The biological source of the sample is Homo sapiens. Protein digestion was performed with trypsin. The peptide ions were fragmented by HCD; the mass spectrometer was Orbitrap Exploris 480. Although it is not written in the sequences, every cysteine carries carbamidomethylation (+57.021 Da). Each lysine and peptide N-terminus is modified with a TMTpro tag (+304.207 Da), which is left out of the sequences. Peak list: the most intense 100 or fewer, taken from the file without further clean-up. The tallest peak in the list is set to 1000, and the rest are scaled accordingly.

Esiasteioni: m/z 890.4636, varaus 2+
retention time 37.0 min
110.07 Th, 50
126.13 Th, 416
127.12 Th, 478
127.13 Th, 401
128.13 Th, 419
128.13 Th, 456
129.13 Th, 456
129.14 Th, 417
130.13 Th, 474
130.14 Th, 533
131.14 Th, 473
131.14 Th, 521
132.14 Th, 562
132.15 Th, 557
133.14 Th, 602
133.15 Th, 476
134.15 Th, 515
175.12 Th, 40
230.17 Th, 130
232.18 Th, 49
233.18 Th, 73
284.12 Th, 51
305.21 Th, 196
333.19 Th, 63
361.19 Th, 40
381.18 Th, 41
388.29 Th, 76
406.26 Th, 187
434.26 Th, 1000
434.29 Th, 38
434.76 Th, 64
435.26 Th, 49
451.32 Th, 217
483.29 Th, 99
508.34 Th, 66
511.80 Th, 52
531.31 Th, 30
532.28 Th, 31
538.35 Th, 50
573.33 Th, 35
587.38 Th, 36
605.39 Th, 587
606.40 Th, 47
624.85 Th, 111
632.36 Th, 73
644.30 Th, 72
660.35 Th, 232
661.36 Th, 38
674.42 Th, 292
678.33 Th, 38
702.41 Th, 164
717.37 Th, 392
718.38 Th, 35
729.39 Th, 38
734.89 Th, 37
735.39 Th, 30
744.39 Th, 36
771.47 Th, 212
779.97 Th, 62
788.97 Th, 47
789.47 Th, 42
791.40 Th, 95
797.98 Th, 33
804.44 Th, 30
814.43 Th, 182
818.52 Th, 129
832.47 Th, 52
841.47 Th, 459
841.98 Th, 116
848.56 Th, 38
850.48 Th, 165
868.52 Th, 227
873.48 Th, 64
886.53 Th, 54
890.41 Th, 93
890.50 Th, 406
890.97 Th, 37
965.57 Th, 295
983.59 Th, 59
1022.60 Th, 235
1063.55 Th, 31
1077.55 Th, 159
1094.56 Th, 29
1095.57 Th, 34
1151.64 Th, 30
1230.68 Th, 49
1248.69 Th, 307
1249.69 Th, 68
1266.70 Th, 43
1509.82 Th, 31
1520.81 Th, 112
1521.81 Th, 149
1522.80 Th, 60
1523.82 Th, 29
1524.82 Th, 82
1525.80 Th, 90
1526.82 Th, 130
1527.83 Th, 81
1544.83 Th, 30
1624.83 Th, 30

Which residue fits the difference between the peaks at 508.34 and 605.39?
The spacing of 97.05 matches proline (P), whose residue mass is 97.05.

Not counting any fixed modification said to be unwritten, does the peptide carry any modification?
Yep: phosphorylation on S8.

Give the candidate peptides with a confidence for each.
EPEGPPPS[+79.9663]PGK
Match probability: 99%

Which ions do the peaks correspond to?
451.32 -> y1, 508.34 -> y2, 605.39 -> y3, 1063.55 -> y7, 532.28 -> y7 2+, 434.26 -> b1, 531.31 -> b2, 660.35 -> b3, 717.37 -> b4, 814.43 -> b5, 434.29 -> y1-NH3, 587.38 -> y3-H2O, 674.42 -> y4-H3PO4, 771.47 -> y5-H3PO4, 868.52 -> y6-H3PO4, 434.76 -> y6-H3PO4 2+, 965.57 -> y7-H3PO4, 483.29 -> y7-H3PO4 2+, 1022.60 -> y8-H3PO4, 511.80 -> y8-H3PO4 2+, 1151.64 -> y9-H3PO4, 1248.69 -> y10-H3PO4, 624.85 -> y10-H3PO4 2+, 1077.55 -> b8-H3PO4, 406.26 -> a1, 632.36 -> a3, 841.47 -> precursor-H3PO4 2+, 284.12 -> internal-PEG, 381.18 -> internal-PEGP, 305.21 -> tag ion, 126.13 -> reporter, 127.12 -> reporter, 127.13 -> reporter, 128.13 -> reporter, 128.13 -> reporter, 129.13 -> reporter, 129.14 -> reporter, 130.13 -> reporter, 130.14 -> reporter, 131.14 -> reporter, 131.14 -> reporter, 132.14 -> reporter, 132.15 -> reporter, 133.14 -> reporter, 133.15 -> reporter, 134.15 -> reporter, 435.26 -> b1 isotope, 606.40 -> y3 isotope, 661.36 -> b3 isotope, 718.38 -> b4 isotope, 841.98 -> precursor-H3PO4 2+ isotope, 1249.69 -> y10-H3PO4 isotope

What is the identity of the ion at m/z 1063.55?
That peak, m/z 1063.55, is y7: the last 7 residues (PPPSPGK), charge 1+.

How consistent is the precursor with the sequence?
The expected m/z is 890.4623, making the error +1.4 ppm.